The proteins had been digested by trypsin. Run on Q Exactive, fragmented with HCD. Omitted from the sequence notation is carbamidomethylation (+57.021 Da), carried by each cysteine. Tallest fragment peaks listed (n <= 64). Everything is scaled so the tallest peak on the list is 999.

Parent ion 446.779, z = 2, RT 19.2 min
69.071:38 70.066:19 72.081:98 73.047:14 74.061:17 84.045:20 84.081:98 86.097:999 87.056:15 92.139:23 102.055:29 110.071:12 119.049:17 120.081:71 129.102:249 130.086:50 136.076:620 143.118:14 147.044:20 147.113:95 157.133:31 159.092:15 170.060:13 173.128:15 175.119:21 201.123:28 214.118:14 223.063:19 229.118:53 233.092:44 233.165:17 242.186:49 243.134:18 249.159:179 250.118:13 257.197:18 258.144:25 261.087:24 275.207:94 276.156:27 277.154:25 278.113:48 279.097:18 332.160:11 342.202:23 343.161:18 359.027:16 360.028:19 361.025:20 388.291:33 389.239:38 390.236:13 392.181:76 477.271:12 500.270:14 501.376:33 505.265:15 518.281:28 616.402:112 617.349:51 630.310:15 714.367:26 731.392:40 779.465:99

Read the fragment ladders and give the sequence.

With m/z 446.779 and charge 2+, the precursor has a neutral mass of 891.543 Da.

y series, read from the C-terminus, starting from water plus a proton (19.018):
y1 147.113: +128.095 = K
y2 275.207: +128.094 = K
y3 388.291: +113.084 = L/I
y4 501.376: +113.085 = L/I
y5 616.402: +115.026 = D
y6 779.465: +163.063 = Y
Step from the final y ion to the whole peptide (MH+): 113.09 = L/I

From the N-terminus, the b series, with one proton (1.007) as its origin:
b2 277.154: +276.147 = possibly L/I + Y (order not shown)
b3 392.181: +115.027 = D
b4 505.265: +113.084 = L/I
Final b -> MH+ less water: 369.28 = a gap, left open

With a calculated mass of 891.543 Da, IYDIIKK is the matched peptide. The mass differences alone cannot distinguish L from I.

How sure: 0.99
Interpreted peaks:
| m/z | ion |
|---|---|
| 147.113 | y1 |
| 275.207 | y2 |
| 388.291 | y3 |
| 501.376 | y4 |
| 616.402 | y5 |
| 779.465 | y6 |
| 390.236 | y6^2+ |
| 277.154 | b2 |
| 392.181 | b3 |
| 505.265 | b4 |
| 129.102 | y1-18 |
| 130.086 | y1-17 |
| 257.197 | y2-18 |
| 249.159 | a2 |
| 477.271 | a4 |
| 201.123 | internal-DI-28 |
| 229.118 | internal-DI |
| 242.186 | internal-IK |
| 279.097 | internal-YD |
| 342.202 | internal-DII |
| 84.081 | K-17 immonium |
| 86.097 | L/I immonium |
| 136.076 | Y immonium |
Probable second peptide in the scan: YNVELEK, 2+, precursor 447.73. Ions: y2 276.156, b2 278.113, y3 389.239, y4 518.281, y5 617.349, y6 731.392